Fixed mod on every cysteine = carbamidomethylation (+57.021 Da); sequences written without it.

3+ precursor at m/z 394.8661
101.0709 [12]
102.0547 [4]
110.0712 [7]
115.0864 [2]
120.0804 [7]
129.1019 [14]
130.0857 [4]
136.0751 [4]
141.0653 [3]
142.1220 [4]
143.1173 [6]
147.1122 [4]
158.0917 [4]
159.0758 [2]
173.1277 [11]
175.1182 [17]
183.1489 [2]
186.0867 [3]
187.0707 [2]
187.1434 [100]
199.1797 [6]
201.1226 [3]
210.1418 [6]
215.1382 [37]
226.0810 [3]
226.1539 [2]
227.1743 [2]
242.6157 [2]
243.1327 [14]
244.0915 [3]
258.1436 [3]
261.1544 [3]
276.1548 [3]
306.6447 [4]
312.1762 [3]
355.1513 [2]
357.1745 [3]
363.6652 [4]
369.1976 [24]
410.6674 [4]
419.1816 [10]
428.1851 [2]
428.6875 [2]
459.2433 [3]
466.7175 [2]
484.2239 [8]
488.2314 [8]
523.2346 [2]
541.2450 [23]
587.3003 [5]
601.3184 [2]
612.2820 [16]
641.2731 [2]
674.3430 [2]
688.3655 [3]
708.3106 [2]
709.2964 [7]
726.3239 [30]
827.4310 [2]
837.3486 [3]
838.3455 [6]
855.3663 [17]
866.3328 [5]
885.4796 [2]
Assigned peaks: 175.1182 = y1; 312.1762 = y2; 369.1976 = y3; 484.2239 = y4; 242.6157 = y4++; 541.2450 = y5; 612.2820 = y6; 306.6447 = y6++; 726.3239 = y7; 363.6652 = y7++; 855.3663 = y8; 428.1851 = y8++; 215.1382 = b2; 158.0917 = y1-NH3; 523.2346 = y5-H2O; 708.3106 = y7-H2O; 709.2964 = y7-NH3; 355.1513 = y7-NH3++; 837.3486 = y8-H2O; 838.3455 = y8-NH3; 419.1816 = y8-H2O++; 187.1434 = a2; 186.0867 = internal NA; 199.1797 = internal II-CO; 226.0810 = internal EN-H2O; 227.1743 = internal II; 243.1327 = internal IE; 244.0915 = internal EN; 357.1745 = internal IEN; 102.0547 = Imm-E; 110.0712 = Imm-H
Sequence: TIIENAGDGHR, probability 0.99
Chemical formula: C48H79N17O18
Theoretical neutral mass: 1181.5789 Da
Precursor error: -2.0 ppm
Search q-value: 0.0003
Measured neutral mass: 1181.576 Da
Residues the ladder does not order: T1-I2

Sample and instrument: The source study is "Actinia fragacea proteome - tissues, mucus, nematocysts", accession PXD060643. This sample is of Actinia fragacea origin. Enzyme used for proteolysis: trypsin. The fragmentation method was HCD, and the measurements were made on Q Exactive HF.